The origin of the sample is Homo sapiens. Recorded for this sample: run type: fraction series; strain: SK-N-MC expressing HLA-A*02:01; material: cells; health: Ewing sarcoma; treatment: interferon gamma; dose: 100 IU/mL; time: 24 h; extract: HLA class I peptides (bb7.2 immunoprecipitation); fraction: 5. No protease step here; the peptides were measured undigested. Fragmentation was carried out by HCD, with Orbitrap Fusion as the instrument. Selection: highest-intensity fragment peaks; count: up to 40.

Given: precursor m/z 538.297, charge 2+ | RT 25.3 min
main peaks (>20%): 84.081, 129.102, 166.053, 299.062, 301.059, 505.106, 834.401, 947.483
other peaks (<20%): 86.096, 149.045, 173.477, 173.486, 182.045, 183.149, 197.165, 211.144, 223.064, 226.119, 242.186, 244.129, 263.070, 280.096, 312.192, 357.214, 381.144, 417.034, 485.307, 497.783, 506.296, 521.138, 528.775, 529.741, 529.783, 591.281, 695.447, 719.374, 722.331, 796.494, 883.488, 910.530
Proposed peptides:
#1 KLDKPLTNM(+15.99) (0.99)
PTMs: oxidation on M9
Formula: C46H82N12O15S
Monoisotopic mass: 1074.5743 Da
Share of listed intensity explained: 51%
Cleavages seen: 7 of 8
Organism: Homo sapiens
Order not shown by the fragments: P5-L6
Peak assignments:
84.081	K-NH3 immonium
166.053	y1
947.483	y8
834.401	y7
591.281	y5
506.296	p-CH4SO(2+)
529.783	p-NH3(2+)
86.096	L/I immonium
280.096	y2
485.307	b4
796.494	b7
910.530	b8
357.214	b3
263.070	y2-NH3
381.144	y3
883.488	y8-CH4SO
695.447	b6
242.186	b2
312.192	int(PLT)
719.374	y6